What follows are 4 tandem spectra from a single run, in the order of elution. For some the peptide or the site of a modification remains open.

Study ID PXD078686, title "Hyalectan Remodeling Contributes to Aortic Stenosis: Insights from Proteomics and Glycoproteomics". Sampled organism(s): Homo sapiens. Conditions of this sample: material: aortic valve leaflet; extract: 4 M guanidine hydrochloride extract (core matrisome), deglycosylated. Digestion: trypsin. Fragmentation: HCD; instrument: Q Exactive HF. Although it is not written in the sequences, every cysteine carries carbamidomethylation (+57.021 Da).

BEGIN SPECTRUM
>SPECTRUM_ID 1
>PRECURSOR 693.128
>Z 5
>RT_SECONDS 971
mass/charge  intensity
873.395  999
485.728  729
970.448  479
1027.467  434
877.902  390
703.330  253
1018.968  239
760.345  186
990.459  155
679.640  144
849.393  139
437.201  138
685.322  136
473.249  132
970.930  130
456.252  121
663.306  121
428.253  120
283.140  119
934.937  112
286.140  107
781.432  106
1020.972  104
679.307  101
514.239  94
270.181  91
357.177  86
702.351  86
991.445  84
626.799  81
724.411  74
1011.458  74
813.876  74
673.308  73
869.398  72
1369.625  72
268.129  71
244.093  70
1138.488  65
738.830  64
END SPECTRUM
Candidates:
  GLVGEP(+15.99)GPAGSKGESGNKGEP(+15.99)GSAGPQGPP(+15.99)GPSGEEGK, probability 25%
Precursor neutral mass: 3460.604 Da
Ion assignments: [(703.330, "y7"), (760.345, "y8"), (873.395, "y9"), (437.201, "y9²⁺"), (970.448, "y10"), (485.728, "y10²⁺"), (1027.467, "y11"), (514.239, "y11²⁺"), (626.799, "y13²⁺"), (270.181, "b3"), (685.322, "y7-H2O"), (268.129, "int. P(+15.99)GP"), (283.140, "int. GPQ"), (286.140, "int. VGE")]

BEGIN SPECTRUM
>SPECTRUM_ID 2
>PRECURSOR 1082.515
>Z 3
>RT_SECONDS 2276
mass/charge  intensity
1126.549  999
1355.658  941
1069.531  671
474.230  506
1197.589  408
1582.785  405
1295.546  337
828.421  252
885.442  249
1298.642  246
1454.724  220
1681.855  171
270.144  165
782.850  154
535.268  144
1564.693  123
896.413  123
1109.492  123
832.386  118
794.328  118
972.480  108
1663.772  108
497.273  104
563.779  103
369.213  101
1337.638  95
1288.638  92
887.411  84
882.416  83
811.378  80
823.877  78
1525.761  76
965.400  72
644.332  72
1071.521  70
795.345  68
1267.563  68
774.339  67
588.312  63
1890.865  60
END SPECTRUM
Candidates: unassigned
Precursor neutral mass: 3244.523 Da

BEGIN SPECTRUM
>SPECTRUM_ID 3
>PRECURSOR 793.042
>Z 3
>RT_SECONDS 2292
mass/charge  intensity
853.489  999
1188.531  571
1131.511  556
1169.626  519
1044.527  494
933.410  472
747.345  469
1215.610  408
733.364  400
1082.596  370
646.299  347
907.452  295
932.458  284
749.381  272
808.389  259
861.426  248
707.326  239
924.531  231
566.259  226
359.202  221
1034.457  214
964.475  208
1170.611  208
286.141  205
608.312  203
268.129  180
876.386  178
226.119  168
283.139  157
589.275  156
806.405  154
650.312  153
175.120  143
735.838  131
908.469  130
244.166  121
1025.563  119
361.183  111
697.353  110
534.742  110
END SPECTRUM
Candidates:
  TGPP(+15.99)GP(+15.99)P(+15.99)GVVGPQGPTGETGPMGER, probability 35%
  TGP(+15.99)P(+15.99)GPP(+15.99)GVVGPQGPTGETGPMGER, probability 35%
The peaks do not settle the modification site.
Precursor neutral mass: 2376.104 Da
Ion assignments (top candidate): [(175.120, "y1"), (361.183, "y3"), (589.275, "y5"), (646.299, "y6"), (747.345, "y7"), (876.386, "y8"), (933.410, "y9"), (1034.457, "y10"), (1131.511, "y11"), (566.259, "y11²⁺"), (1188.531, "y12"), (707.326, "y14²⁺"), (735.838, "y15²⁺"), (808.389, "b9"), (907.452, "b10"), (964.475, "b11"), (226.119, "int. PQ"), (268.129, "int. GPP(+15.99)"), (283.139, "int. GPQ")]

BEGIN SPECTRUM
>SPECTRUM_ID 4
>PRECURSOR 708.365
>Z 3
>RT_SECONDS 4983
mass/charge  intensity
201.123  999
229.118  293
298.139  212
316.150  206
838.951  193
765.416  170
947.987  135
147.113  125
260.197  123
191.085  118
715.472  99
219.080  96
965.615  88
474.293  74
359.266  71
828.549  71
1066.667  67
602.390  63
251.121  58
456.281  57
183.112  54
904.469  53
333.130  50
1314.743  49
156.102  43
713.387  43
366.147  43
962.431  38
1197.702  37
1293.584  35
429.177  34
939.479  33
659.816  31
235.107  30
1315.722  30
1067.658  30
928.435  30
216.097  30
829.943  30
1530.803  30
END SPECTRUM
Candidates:
  DLSMFSQN(+0.98)MTHIIKDVIK picked at isotope +2, probability 65%
  DLSMFSQ(+0.98)NMTHIIKDVIK picked at isotope +2, probability 20%
Species: Homo sapiens | Precursor neutral mass: 2122.073 Da (M+2 peak)
Ion assignments (top candidate): [(147.113, "y1"), (260.197, "y2"), (359.266, "y3"), (474.293, "y4"), (602.390, "y5"), (715.472, "y6"), (828.549, "y7"), (965.615, "y8"), (1066.667, "y9"), (1197.702, "y10"), (229.118, "b2"), (316.150, "b3"), (456.281, "y4-H2O"), (298.139, "b3-H2O"), (429.177, "b4-H2O"), (201.123, "a2"), (191.085, "int. SM-CO"), (216.097, "int. SQ"), (219.080, "int. SM"), (235.107, "int. FS"), (366.147, "int. SMF")]